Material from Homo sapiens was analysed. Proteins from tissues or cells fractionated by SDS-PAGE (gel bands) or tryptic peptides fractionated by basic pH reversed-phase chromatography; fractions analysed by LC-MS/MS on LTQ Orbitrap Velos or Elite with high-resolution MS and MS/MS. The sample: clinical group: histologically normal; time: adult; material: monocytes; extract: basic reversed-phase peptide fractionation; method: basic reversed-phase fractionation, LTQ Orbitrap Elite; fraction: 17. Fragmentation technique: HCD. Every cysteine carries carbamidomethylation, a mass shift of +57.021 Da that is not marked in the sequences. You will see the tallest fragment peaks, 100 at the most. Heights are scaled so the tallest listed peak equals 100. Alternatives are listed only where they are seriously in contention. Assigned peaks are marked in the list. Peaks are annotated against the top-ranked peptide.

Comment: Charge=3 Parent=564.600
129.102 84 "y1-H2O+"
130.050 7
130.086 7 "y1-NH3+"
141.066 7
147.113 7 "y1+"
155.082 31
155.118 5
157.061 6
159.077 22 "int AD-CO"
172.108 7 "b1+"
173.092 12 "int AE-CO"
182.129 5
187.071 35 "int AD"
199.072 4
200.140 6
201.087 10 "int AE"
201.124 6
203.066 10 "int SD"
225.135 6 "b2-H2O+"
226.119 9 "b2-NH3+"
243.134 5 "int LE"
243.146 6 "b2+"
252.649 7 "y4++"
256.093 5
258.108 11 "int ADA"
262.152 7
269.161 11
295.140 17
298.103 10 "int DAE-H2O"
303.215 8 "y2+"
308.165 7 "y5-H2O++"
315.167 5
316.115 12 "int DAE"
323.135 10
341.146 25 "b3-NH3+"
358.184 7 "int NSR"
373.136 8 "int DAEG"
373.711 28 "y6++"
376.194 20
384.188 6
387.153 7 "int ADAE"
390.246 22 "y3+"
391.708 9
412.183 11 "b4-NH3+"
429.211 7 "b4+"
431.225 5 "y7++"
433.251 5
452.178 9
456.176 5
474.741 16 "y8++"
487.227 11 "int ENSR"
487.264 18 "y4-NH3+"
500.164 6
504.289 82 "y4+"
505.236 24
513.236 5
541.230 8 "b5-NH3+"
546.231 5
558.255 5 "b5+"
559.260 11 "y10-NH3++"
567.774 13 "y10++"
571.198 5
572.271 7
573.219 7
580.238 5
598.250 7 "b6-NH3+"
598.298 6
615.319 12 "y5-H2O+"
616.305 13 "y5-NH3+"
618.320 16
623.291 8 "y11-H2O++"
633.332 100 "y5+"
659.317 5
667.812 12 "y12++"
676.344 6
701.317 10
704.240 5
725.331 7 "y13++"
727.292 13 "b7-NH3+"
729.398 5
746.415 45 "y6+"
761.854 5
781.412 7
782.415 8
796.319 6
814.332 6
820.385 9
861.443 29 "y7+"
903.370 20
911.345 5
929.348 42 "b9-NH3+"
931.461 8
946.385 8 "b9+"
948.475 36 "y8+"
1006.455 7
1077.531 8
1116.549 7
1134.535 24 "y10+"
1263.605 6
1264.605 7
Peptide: [Carbamyl]-KADAEGESDLENSRK (0.99)
Mods: carbamylation on the N-terminus | Chemical formula: C66H110N22O30 | Bonds covered: 13 of 14 | Protein's organism: Homo sapiens | Order not fixed by the main ion series: G6-E7